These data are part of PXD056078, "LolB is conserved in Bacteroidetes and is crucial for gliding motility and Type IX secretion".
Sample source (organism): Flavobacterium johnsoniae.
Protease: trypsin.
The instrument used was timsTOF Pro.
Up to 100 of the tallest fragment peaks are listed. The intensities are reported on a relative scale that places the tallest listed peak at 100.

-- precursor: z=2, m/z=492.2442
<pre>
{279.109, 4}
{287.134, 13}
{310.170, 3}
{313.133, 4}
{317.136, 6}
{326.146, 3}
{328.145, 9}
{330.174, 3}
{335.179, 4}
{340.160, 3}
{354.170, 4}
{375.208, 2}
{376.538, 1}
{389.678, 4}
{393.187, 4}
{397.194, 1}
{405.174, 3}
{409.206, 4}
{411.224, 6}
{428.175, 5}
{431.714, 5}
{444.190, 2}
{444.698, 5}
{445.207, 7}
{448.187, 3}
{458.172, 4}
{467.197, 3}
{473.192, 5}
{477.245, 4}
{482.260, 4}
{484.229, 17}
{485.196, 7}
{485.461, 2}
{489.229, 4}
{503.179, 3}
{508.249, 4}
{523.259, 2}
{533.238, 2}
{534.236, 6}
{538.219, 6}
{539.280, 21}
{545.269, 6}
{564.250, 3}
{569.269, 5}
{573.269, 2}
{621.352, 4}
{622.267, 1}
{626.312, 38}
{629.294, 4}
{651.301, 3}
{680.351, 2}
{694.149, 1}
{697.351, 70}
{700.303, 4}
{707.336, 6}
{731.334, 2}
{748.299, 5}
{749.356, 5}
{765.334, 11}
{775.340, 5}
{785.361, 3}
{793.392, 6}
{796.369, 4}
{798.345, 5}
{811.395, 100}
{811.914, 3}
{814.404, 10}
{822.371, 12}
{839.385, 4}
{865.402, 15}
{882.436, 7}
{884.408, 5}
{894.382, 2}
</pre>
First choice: TANASGATYK [high, 99%]
Elemental formula: C41H66N12O16; Calculated monoisotopic mass: 982.4720 Da; Mass error: +1.9 ppm; Share of listed intensity explained: 57%; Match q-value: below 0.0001; Measured neutral mass: 982.474 Da
Identified fragments:
mz,ion
310.17,y2
411.22,y3
482.26,y4
539.28,y5
626.31,y6
697.35,y7
811.40,y8
882.44,y9
287.13,b3
445.21,b5
573.27,b7
793.39,y8-H2O
397.19,y8-H2O²⁺
865.40,y9-NH3
340.16,b4-H2O
428.18,b5-NH3
485.20,b6-NH3
545.27,a7